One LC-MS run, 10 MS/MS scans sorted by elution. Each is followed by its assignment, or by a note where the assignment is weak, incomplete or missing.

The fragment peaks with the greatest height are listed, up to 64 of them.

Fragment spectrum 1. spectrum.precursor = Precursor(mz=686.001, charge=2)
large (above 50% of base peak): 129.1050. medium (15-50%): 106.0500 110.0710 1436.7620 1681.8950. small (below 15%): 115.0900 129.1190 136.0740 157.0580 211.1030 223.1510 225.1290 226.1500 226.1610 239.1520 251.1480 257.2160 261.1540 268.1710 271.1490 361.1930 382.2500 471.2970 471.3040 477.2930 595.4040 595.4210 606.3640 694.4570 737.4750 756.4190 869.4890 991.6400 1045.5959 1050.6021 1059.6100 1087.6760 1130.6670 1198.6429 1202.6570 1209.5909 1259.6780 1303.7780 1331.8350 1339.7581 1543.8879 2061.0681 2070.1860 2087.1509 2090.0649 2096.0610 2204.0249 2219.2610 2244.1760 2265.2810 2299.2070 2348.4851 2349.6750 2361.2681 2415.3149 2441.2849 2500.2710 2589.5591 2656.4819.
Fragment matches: none
Top hit: unknown

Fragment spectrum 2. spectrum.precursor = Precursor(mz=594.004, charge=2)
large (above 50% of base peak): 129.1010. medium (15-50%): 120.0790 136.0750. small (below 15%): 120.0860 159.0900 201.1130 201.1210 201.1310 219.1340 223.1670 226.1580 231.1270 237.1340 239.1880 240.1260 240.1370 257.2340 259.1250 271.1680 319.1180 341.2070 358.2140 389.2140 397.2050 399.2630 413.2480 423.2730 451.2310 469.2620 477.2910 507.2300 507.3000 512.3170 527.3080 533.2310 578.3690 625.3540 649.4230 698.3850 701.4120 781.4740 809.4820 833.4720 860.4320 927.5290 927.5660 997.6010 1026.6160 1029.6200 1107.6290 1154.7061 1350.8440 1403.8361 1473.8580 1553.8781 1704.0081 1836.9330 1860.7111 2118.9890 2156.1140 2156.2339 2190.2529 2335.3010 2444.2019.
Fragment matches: none
Top hit: unassigned

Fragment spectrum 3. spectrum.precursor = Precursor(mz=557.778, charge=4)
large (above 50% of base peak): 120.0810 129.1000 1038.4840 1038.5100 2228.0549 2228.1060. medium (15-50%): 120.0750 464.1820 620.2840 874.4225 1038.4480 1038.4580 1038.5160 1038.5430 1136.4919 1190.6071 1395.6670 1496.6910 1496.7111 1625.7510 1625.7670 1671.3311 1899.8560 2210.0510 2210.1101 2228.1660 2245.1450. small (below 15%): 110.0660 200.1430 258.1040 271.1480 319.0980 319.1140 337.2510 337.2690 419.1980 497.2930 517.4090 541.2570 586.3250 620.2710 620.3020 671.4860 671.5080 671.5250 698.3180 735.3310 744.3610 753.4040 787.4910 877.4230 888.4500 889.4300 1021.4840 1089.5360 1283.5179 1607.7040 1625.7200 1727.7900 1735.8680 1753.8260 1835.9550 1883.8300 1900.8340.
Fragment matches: none
Top hit: unidentified

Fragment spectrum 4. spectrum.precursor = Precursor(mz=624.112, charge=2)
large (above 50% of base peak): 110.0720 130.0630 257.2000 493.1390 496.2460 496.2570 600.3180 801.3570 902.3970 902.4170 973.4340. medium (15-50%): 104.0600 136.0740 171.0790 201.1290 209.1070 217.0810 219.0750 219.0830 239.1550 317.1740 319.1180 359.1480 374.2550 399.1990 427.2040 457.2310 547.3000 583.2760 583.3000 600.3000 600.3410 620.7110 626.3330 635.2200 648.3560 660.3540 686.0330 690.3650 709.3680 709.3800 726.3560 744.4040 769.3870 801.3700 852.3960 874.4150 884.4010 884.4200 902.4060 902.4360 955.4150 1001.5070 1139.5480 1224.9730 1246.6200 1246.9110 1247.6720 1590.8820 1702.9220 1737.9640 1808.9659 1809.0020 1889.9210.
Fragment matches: none
Top hit: unknown

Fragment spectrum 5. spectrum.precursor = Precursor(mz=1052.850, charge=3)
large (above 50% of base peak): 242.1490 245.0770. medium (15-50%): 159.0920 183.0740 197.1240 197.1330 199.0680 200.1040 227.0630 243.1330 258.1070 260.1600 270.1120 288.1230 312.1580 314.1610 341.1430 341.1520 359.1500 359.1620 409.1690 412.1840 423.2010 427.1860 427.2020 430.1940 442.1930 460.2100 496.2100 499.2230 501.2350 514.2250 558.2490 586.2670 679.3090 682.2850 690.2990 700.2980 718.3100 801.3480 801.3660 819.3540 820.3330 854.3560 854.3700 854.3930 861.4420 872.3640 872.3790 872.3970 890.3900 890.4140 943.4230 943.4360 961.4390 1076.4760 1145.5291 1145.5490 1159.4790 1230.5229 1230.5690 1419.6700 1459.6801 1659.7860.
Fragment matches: none
Top hit: none found

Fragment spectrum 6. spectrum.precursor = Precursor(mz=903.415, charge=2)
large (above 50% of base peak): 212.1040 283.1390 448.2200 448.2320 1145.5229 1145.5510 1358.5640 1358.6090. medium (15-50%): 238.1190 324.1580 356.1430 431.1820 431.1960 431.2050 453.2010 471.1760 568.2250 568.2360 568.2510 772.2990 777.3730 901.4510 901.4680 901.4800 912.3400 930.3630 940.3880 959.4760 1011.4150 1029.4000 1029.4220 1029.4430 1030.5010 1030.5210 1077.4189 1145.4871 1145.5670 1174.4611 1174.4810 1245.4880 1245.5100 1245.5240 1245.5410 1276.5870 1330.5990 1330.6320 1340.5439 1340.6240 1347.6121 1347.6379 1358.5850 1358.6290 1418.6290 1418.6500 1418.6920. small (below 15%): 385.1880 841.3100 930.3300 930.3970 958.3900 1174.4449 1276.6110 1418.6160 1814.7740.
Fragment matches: 431.1960 y4-NH3 | 448.2200 y4 | 777.3730 y7 | 912.3400 b9-H2O | 930.3630 b9 | 1011.4150 b10-H2O | 1029.4220 b10 | 1245.4880 b12 | 1330.5990 a13 | 1340.5439 b13-H2O | 1358.5850 b13
Top hit: APPEEDCTSVTDLPNAF
Probability: 90%
Mods: none | Elemental formula: C77H116N18O30S | Calculated mass: 1804.7825 Da | Intensity explained: 20% | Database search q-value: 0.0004 | From protein: CD44 antigen (CD44, P16070)

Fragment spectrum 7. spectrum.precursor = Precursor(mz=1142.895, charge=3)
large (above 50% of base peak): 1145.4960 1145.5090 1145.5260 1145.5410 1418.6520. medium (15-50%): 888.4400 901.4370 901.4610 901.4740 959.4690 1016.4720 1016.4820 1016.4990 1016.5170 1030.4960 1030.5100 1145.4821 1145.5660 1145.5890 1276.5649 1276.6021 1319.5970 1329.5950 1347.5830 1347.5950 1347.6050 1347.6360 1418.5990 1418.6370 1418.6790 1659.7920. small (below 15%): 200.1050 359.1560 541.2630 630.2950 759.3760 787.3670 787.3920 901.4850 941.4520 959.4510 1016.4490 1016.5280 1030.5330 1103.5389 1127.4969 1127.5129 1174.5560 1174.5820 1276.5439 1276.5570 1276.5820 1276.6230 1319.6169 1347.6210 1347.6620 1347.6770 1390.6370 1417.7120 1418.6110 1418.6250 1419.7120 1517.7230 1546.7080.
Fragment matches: none
Top hit: no peptide assigned

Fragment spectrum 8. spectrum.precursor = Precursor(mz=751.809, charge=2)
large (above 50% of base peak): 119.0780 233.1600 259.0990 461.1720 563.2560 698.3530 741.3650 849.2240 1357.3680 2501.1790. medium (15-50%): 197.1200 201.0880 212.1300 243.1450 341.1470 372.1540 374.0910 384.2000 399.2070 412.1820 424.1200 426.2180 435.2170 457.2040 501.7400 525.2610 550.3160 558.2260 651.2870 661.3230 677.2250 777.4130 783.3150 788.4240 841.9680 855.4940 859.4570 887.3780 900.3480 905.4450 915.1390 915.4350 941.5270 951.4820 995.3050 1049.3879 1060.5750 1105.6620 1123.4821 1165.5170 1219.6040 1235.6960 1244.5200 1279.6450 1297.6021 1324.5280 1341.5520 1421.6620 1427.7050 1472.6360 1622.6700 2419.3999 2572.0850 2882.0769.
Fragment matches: none
Top hit: unassigned

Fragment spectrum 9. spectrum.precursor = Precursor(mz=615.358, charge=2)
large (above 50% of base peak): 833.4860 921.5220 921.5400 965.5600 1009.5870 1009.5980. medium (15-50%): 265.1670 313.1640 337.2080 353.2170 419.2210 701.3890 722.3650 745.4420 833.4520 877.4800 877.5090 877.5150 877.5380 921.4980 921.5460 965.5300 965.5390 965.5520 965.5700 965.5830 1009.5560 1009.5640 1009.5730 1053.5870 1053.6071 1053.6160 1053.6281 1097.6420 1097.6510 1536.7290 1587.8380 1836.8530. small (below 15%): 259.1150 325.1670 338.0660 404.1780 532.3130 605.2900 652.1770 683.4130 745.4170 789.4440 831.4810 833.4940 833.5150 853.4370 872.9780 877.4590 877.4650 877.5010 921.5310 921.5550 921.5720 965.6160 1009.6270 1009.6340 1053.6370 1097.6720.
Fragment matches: none
Top hit: unidentified

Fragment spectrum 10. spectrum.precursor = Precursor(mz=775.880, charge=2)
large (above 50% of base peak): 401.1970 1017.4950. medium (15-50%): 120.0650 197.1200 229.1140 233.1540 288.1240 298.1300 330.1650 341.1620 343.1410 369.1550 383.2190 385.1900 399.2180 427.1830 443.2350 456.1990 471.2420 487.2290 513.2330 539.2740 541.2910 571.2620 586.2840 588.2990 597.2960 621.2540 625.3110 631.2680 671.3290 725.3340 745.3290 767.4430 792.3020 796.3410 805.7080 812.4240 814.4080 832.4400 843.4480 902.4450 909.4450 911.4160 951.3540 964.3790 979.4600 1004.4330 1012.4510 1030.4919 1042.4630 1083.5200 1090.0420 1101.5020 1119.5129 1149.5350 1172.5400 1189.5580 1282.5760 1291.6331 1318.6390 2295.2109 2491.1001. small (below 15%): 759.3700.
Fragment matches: 120.0650 y1 | 233.1540 y2 | 541.2910 b5 | 625.3110 b6-NH3 | 745.3290 b7 | 909.4450 y8 | 1004.4330 b9 | 1318.6390 b12
Top hit: VCQIPTCCRGRTIT
Probability: 55%

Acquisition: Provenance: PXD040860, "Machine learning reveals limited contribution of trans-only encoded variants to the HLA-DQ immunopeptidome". Species: Homo sapiens. The spectra come from peptides that were not subjected to protease digestion. The data come from TripleTOF 5600.